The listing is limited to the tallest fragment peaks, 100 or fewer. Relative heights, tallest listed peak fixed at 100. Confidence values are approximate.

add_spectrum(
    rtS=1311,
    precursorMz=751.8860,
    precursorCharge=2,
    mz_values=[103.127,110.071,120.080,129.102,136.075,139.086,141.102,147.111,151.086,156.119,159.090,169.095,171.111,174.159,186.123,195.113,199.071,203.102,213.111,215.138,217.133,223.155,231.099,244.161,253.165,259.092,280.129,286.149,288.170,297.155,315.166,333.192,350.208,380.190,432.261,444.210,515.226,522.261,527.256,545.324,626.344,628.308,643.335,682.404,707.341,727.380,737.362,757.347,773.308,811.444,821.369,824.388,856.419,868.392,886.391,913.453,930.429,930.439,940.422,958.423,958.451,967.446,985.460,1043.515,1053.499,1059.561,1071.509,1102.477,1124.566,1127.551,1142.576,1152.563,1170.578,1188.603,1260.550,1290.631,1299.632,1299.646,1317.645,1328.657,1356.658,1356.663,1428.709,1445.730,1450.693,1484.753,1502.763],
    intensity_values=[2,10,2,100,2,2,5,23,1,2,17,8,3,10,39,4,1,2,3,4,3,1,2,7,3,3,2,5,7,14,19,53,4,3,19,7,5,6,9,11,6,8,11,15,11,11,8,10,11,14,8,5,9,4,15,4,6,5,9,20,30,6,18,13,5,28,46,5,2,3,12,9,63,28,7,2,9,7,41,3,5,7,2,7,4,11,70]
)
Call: GKEETFEHIVWK (near certain)
Mods: none
Formula: C70H103N17O20
Monoisotopic mass: 1501.7565 Da
Backbone bonds with an ion: 10 of 11
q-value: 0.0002
Order taken from the database: T5-F6
Fragment ions:
- y1-H2O, 129.102
- prec, 1502.763
- b10, 1170.578
- y2, 333.192
- b9, 1071.509
- y10, 1317.645
- b2, 186.123
- y8, 1059.561
- y9, 1188.603
- y1, 147.111
- b8, 958.423
- b3, 315.166
- y3, 432.261
- imm(W), 159.090
- y5, 682.404
- b3-H2O, 297.155
- y6, 811.444
- a9, 1043.515
- a10, 1142.576
- imm(H), 110.071
- b10-H2O, 1152.563
- y10-H2O, 1299.632
- b8-H2O, 940.422
- b2-NH3, 169.095
- b7, 821.369
- b4, 444.210
- y11, 1445.730
- a8, 930.429
- internal-TFEH, 515.226
- b11, 1356.658
- b9-H2O, 1053.499
- a11, 1328.657
- internal-EHI, 380.190
- internal-EE, 259.092
- y11-NH3, 1428.709
- imm(F), 120.080
- internal-ET, 231.099
- internal-ET-CO, 203.102

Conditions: The protein sample was treated with trypsin for digestion.